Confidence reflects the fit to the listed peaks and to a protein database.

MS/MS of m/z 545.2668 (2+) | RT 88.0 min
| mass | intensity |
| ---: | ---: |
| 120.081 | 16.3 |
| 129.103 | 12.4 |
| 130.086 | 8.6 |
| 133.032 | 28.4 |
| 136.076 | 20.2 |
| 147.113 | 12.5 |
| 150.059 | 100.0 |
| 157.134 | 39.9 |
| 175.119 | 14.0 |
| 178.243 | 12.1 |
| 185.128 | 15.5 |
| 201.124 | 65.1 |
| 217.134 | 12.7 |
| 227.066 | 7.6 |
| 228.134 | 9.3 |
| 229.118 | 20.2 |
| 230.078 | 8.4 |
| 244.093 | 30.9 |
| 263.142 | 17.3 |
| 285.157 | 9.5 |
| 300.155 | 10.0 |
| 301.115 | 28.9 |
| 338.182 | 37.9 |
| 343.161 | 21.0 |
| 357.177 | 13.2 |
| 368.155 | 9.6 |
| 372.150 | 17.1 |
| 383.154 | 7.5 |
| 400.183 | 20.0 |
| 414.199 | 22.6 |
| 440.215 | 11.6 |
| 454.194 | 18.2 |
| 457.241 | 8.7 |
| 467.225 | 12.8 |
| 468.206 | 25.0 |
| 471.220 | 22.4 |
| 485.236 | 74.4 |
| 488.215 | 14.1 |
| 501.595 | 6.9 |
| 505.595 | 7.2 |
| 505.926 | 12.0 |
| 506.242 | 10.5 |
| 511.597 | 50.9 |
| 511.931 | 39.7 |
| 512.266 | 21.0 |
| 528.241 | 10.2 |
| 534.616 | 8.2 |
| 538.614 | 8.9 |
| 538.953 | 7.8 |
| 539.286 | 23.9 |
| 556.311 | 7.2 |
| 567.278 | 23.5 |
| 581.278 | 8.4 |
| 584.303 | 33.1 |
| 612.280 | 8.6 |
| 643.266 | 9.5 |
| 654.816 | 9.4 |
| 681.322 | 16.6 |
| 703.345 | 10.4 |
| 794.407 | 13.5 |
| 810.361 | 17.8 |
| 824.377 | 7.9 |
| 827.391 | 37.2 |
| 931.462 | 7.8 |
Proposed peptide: AIDNAVQDLM 99%
Mods: none; Elemental formula: C45H76N12O17S; Share of listed intensity explained: 44%; Cleavages seen: 7 of 9; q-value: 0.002; Precursor neutral mass: 1088.519 Da; Stretches of unproven order: A1-I2, Q7-D8
Ion assignments:
150.059 y1
157.134 a2
185.128 b2
263.142 y2
285.157 internal NAV
300.155 b3
301.115 internal DNA
343.161 internal IDN
357.177 internal QDL
400.183 internal DNAV
414.199 b4
457.241 a5
467.225 b5-H2O
468.206 b5-NH3
485.236 b5
488.215 y4-H2O
556.311 a6
567.278 b6-NH3
584.303 b6
810.361 b8-NH3
827.391 b8

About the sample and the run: Species: Moorella thermoacetica ATCC 39073. Sample conditions: strain: ATCC 39073. Peptides were produced with trypsin as the protease. These are HCD spectra acquired on Orbitrap Fusion Lumos.